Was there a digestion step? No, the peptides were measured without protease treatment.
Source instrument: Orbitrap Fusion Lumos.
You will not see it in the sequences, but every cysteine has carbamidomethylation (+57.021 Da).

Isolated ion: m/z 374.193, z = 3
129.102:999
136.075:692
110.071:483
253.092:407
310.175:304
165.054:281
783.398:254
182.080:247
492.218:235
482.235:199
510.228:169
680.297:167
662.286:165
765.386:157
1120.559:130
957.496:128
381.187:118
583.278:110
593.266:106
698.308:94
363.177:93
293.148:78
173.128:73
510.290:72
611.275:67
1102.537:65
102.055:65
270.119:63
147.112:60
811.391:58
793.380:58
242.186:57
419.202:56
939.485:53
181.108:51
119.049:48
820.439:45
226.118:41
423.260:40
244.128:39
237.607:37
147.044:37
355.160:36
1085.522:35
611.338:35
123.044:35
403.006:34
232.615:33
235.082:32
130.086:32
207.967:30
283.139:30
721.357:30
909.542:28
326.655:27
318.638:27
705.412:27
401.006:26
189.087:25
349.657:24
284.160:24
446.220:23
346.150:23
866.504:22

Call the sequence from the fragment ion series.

Precursor m/z 374.193, charge 3+, neutral mass 1119.557 Da.

y series from the C-terminal end, starting value H2O + H+ (19.018):
y1 182.080: +163.062 = Y
y2 310.175: +128.095 = K
y3 423.260: +113.085 = L/I
y4 510.290: +87.030 = S
y5 611.338: +101.048 = T
Interval from the last y ion to the full peptide (MH+): 509.23 = a gap, left open

We read the b series from the N-terminus, starting from a proton (1.007):
b2 253.092: +252.085 = possibly D + H (order not shown)
b3 381.187: +128.095 = K
b4 510.228: +129.041 = E
b5 611.275: +101.047 = T
b6 698.308: +87.033 = S
b7 811.391: +113.083 = L/I
b8 939.485: +128.094 = K
What is left from the last b ion to MH+ less water: 163.07 = Y

These singly charged ions give only part of the sequence: [252.085 Da]KETSLKY. L stands for leucine or isoleucine, which have the same mass.

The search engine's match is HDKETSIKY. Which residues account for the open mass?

252.085 = HD (calculated 252.086)
The peptide's calculated mass is 1119.556 Da.

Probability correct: 99%
Interpreted peaks:
136.075 immonium Y
110.071 immonium H
253.092 b2
310.175 y2
783.398 a7
182.080 y1
492.218 b4-H2O
482.235 a4
510.228 b4
680.297 b6-H2O
1120.559 p
381.187 b3
583.278 a5
593.266 b5-H2O
698.308 b6
363.177 b3-H2O
293.148 y2-NH3
510.290 y4
611.275 b5
102.055 immonium E
811.391 b7
793.380 b7-H2O
242.186 int(IK)
939.485 b8
423.260 y3
244.128 int(DK)
611.338 y5
235.082 b2-H2O
189.087 int(TS)
349.657 b6^2+
446.220 int(KETS)